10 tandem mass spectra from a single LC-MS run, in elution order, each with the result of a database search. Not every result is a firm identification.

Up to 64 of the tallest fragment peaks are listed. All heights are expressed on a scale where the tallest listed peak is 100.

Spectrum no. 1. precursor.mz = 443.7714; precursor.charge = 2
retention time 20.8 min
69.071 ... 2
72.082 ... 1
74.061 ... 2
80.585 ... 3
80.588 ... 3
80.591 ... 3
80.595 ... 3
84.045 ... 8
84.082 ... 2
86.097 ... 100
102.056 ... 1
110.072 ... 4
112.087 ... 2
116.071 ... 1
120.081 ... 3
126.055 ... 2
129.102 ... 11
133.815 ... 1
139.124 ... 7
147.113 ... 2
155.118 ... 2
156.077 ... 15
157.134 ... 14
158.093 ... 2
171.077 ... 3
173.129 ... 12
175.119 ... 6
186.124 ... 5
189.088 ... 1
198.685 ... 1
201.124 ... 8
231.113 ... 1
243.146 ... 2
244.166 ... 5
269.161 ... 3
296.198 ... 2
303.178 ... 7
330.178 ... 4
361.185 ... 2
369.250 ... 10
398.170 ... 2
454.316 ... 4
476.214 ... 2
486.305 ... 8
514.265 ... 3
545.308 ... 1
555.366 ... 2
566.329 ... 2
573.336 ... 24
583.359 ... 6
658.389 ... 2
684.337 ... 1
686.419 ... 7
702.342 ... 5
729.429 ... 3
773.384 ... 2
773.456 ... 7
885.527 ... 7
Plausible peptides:
  LSLSGGKPK (very strong, 99%)
PTMs: none | Monoisotopic mass: 885.5284 Da | Mass error: -0.1 ppm | Explained intensity: 56% | Bonds covered: 6 of 8 | Stretches of unproven order: G5-K7
Peaks accounted for: imm(K-NH3) (84.082); imm(L/I) (86.097); y1-H2O (129.102); y1 (147.113); a2 (173.129); internal GK (186.124); b2 (201.124); internal GGK (243.146); y2 (244.166); b3-H2O (296.198); internal SGGK (330.178); y5 (486.305); y6 (573.336); y7 (686.419); y8 (773.456)

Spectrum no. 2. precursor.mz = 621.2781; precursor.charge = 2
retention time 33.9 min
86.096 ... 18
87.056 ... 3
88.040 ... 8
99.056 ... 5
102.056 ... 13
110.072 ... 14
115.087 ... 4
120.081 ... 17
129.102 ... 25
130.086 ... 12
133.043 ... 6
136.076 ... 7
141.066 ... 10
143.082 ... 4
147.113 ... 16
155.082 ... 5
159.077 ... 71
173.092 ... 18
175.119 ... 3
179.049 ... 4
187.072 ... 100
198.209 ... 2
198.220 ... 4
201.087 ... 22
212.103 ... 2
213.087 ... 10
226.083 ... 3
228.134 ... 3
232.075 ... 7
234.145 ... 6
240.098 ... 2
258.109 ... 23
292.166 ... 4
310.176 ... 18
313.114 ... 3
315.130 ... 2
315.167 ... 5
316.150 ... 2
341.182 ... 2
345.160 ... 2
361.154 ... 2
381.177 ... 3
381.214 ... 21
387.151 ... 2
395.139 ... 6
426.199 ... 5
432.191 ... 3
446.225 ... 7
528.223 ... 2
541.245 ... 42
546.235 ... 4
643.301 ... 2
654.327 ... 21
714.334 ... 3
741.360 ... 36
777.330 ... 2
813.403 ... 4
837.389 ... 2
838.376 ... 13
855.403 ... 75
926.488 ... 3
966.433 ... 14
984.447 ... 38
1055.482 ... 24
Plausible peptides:
  DAAENSLC[Carbamidomethyl]AYK (very strong, 99%)
PTMs: carbamidomethylation on C8 | Monoisotopic mass: 1240.5394 Da | Mass error: +1.8 ppm | Explained intensity: 84% | Bonds covered: 9 of 10 | Stretches of unproven order: D1-A2
Peaks accounted for: imm(L/I) (86.096); imm(N) (87.056); a1 (88.040); imm(E) (102.056); internal AA-CO (115.087); y1-H2O (129.102); y1-NH3 (130.086); imm(C(cam)) (133.043); imm(Y) (136.076); internal AA (143.082); y1 (147.113); a2 (159.077); internal AE-CO (173.092); b2 (187.072); internal AE (201.087); internal C[Carbamidomethyl]A (232.075); b3-H2O (240.098); b3 (258.109); y2-H2O (292.166); y2 (310.176); internal AEN (315.130); internal NSL (315.167); internal LC[Carbamidomethyl]A (345.160); internal SLC[Carbamidomethyl] (361.154); y3 (381.214); b4 (387.151); internal C[Carbamidomethyl]AY (395.139); internal SLC[Carbamidomethyl]A (432.191); y4 (541.245); y5 (654.327); y6 (741.360); y7-H2O (837.389); y7-NH3 (838.376); y7 (855.403); y8-H2O (966.433); y8 (984.447); y9 (1055.482)

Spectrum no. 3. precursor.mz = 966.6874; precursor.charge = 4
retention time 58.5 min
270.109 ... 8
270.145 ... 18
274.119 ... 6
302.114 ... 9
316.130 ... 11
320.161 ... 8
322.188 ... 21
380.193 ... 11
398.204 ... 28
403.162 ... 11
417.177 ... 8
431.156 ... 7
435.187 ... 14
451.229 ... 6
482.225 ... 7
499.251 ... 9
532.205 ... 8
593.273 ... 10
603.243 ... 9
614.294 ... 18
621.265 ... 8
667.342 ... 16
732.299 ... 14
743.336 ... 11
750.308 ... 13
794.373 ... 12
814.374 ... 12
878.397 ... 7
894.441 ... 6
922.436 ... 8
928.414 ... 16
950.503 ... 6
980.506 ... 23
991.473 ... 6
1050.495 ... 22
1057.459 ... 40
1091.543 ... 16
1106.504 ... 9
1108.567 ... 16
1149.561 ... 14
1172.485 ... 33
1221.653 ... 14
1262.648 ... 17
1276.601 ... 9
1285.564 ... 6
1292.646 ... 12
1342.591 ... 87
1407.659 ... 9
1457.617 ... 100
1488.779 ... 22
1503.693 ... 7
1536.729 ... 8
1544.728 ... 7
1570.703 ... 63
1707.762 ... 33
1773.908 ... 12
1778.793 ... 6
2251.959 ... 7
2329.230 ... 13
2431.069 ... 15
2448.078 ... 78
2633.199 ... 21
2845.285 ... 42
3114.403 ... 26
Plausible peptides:
  FATDWEPATPDGKPVMNNNAHIDGLDENAEYEFR (very strong, 99%)
PTMs: none | Monoisotopic mass: 3862.7169 Da | Mass error: +0.9 ppm | Explained intensity: 72% | Bonds covered: 22 of 33 | Stretches of unproven order: F1-T3, P7-T9, P10-D11, G12-K13, P14-V15, M16-N19, F33-R34
Peaks accounted for: internal PDG (270.109); internal PAT (270.145); internal DW-CO (274.119); internal DW (302.114); internal WE (316.130); b3 (320.161); y2 (322.188); internal PDGK (398.204); internal TDW (403.162); b4-H2O (417.177); internal DWE (431.156); b4 (435.187); y3 (451.229); internal PATPD (482.225); internal TDWE (532.205); a5 (593.273); y4 (614.294); b5 (621.265); b6-H2O (732.299); y5 (743.336); b6 (750.308); y6 (814.374); y7 (928.414); y8 (1057.459); y9 (1172.485); y10 (1285.564); y11 (1342.591); y12 (1457.617); y13 (1570.703); y14 (1707.762); y15 (1778.793); y19 (2251.959); y21-NH3 (2431.069); y21 (2448.078); y23 (2633.199); y25 (2845.285); y28 (3114.403)
Probably mixed in: AGQVESNHVQVLC[Carbamidomethyl]NPSASVITHSNLLQGSEGYNLIK (4+, m/z 966.74): b9 (922.436); y9 (980.506); b10 (1050.495); y10 (1108.567); b11 (1149.561); y11 (1221.653); b12 (1262.648); b14 (1536.729); y16 (1773.908)

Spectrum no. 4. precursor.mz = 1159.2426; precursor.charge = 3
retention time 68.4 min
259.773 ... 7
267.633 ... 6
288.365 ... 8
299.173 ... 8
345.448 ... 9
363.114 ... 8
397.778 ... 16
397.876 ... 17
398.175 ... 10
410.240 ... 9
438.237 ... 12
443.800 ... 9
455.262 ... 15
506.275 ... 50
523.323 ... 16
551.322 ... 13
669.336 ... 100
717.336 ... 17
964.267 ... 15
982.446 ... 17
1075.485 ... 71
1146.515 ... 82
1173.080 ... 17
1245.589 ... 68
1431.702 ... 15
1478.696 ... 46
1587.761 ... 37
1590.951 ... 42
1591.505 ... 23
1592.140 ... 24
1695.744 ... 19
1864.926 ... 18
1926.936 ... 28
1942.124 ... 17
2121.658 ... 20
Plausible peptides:
  ANLVGIPQGQMPSGAQPNQGTAIVAGYADYPFSR (strong, 90%)
PTMs: none | Monoisotopic mass: 3474.6990 Da | Mass error: +2.0 ppm | Explained intensity: 50% | Bonds covered: 8 of 33 | Stretches of unproven order: A1-L3, V4-G5, I6-Q16, P17-I23, G26-D29, P31-R34
Peaks accounted for: b3 (299.173); b5-NH3 (438.237); b5 (455.262); y4 (506.275); b6-NH3 (551.322); y5 (669.336); y9 (1075.485); y10 (1146.515); y11 (1245.589); y18 (1926.936)

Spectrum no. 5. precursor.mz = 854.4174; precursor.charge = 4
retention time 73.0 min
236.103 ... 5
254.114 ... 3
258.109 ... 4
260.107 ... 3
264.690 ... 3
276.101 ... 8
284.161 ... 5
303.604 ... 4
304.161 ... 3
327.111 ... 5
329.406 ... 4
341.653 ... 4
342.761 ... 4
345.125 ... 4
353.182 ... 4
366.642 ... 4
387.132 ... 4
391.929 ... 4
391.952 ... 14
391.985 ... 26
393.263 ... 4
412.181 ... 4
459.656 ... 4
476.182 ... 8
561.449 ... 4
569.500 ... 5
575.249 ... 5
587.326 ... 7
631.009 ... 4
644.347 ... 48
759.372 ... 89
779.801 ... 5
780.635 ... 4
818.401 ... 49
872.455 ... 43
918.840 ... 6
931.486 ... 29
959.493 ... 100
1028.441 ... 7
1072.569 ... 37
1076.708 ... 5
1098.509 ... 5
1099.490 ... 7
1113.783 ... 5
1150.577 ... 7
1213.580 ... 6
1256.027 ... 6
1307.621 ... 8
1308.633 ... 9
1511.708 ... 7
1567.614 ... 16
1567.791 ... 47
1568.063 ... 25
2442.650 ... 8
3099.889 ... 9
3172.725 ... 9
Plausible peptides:
  M[Oxidation]GAEAVLALMDADRDPNLPSC[Carbamidomethyl]VISLDGNQAVR (strong, 90%)
PTMs: oxidation on M1 and carbamidomethylation on C21 | Monoisotopic mass: 3413.6378 Da | Mass error: +0.8 ppm | Explained intensity: 50% | Bonds covered: 9 of 31 | Stretches of unproven order: M1-A3, E4-A5, L7-A8, M10-V22, S24-D26, N28-R32
Peaks accounted for: internal GAE (258.109); internal C[Carbamidomethyl]V (260.107); b3 (276.101); internal PSC[Carbamidomethyl]-H2O (327.111); internal PSC[Carbamidomethyl] (345.125); b4-H2O (387.132); b5-CH4SO (412.181); b5 (476.182); b6 (575.249); y5 (587.326); y6 (644.347); b8 (759.372); b9 (872.455); y9 (959.493); y10 (1072.569); b15-CH4SO (1511.708)

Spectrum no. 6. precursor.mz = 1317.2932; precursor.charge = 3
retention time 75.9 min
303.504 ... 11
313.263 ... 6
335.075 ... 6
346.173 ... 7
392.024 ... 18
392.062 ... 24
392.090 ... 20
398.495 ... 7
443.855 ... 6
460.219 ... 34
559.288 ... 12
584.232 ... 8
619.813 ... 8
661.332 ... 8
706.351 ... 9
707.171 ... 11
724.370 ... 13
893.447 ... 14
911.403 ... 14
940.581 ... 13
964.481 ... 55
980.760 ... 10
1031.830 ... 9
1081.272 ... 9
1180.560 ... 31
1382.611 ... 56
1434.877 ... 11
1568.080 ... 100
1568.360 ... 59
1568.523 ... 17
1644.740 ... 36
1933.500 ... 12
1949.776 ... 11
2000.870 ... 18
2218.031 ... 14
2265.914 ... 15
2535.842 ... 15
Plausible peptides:
  NVYTVFVPQQDDDIVSKEIDYVSDTDAVGTMVSSGR (weak, 60%)
Peaks accounted for: b4-H2O (460.219); b5-H2O (559.288); internal PQQDD (584.232); b6-H2O (706.351); b6 (724.370); y9 (893.447); y10 (964.481); y12 (1180.560); y14 (1382.611); y16 (1644.740)

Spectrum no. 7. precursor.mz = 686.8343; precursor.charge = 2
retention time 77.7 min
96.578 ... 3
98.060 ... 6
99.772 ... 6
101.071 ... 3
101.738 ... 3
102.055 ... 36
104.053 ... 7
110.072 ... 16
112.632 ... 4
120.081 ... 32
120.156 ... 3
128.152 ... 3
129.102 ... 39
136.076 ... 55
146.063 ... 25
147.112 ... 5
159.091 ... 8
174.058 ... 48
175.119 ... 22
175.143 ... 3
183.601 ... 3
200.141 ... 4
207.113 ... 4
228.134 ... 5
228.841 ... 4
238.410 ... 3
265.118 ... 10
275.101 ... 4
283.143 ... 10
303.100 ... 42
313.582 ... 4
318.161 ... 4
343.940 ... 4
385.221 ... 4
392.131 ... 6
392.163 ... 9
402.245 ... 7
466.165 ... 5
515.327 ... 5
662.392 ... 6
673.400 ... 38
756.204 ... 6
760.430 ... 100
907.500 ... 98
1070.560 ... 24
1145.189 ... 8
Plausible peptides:
  [Acetyl]-MEYFSGTLNIR (very strong, 99%)
PTMs: acetylation on the N-terminus | Monoisotopic mass: 1371.6493 Da | Mass error: +3.5 ppm | Explained intensity: 75% | Bonds covered: 8 of 10 | Stretches of unproven order: G6-T7, N9-I10
Peaks accounted for: imm(E) (102.055); imm(M) (104.053); imm(F) (120.081); imm(Y) (136.076); a1 (146.063); b1 (174.058); y1 (175.119); internal LN-CO (200.141); internal LN (228.134); b2 (303.100); y3-NH3 (385.221); y3 (402.245); b3 (466.165); y4 (515.327); y6 (673.400); y7 (760.430); y8 (907.500); y9 (1070.560)

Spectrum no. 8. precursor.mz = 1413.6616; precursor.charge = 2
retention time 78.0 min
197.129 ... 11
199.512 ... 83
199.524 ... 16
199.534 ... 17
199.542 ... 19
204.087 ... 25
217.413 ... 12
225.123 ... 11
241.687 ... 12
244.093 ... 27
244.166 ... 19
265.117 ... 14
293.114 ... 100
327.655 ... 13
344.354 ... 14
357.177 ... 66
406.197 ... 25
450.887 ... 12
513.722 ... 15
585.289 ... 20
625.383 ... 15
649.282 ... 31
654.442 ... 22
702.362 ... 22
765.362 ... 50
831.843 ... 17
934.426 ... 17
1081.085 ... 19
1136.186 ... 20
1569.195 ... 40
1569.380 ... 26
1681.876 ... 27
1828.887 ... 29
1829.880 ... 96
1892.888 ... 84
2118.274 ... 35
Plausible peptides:
  YELQDVWPDSVDDSVITVTWSM[Oxidation]PK (strong, 90%)
PTMs: oxidation on M22 | Monoisotopic mass: 2825.3106 Da | Mass error: -0.7 ppm | Explained intensity: 40% | Bonds covered: 6 of 23 | Stretches of unproven order: Y1-E2, Q4-D5, V6-W7, P8-V18, T19-M22, P23-K24
Peaks accounted for: y2 (244.166); a2 (265.117); b2 (293.114); internal LQD (357.177); b3 (406.197); b5 (649.282); y6 (765.362); b7 (934.426); y17-CH4SO (1828.887); y17 (1892.888)

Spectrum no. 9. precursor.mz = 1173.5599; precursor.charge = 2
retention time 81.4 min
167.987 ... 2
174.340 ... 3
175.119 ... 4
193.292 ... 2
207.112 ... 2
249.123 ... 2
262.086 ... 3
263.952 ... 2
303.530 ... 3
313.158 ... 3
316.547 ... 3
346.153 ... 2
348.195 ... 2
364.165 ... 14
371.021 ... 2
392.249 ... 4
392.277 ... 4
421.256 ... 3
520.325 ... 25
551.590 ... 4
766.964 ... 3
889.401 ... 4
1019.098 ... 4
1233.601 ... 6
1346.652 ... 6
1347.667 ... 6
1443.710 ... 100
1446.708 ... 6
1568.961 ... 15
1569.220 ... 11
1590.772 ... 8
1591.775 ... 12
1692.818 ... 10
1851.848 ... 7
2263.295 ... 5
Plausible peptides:
  FSFIC[Carbamidomethyl]TFPGGPEEEIDVFVR (strong, 90%)
PTMs: carbamidomethylation on C5 | Monoisotopic mass: 2345.1038 Da | Mass error: +0.6 ppm | Explained intensity: 66% | Bonds covered: 7 of 19 | Stretches of unproven order: F1-I4, C5-T6, G9-D16, F18-V19
Peaks accounted for: y1 (175.119); a2 (207.112); internal TF (249.123); internal C[Carbamidomethyl]T (262.086); b3-H2O (364.165); y3 (421.256); y4 (520.325); y12 (1346.652); y12+i (1347.667); y13 (1443.710); y14 (1590.772); y14+i (1591.775); y16 (1851.848)

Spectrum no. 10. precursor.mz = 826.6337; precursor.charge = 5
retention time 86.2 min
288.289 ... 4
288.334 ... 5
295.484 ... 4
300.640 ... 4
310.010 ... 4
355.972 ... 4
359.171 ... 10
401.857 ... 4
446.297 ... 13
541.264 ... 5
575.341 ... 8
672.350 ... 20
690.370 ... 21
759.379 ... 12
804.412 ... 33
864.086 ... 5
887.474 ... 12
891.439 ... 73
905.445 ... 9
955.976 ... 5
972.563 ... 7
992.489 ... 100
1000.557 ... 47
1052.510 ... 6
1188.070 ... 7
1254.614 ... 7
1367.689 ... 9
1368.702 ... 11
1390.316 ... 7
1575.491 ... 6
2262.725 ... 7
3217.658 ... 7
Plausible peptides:
  RC[Carbamidomethyl]ELISKIPNFWLTTFINHPQLSDLLTSNDESVLK (strong, 90%)
PTMs: carbamidomethylation on C2 | Monoisotopic mass: 4128.1354 Da | Mass error: -0.8 ppm | Explained intensity: 75% | Bonds covered: 10 of 34 | Stretches of unproven order: R1-I5, P9-L26, S32-K35
Peaks accounted for: internal PNF (359.171); y4 (446.297); b4-H2O (541.264); y5 (575.341); b5 (672.350); y6 (690.370); b6 (759.379); y7 (804.412); b7 (887.474); y8 (891.439); a8 (972.563); y9 (992.489); b8 (1000.557)

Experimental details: The biological material was derived from Schistosoma mansoni. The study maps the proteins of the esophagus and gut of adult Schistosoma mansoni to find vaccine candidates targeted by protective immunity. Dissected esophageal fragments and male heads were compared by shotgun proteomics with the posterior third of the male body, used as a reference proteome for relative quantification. Recorded for this sample: material: esophageal fragment; time: adult, 45 days after mouse infection. Digested with trypsin.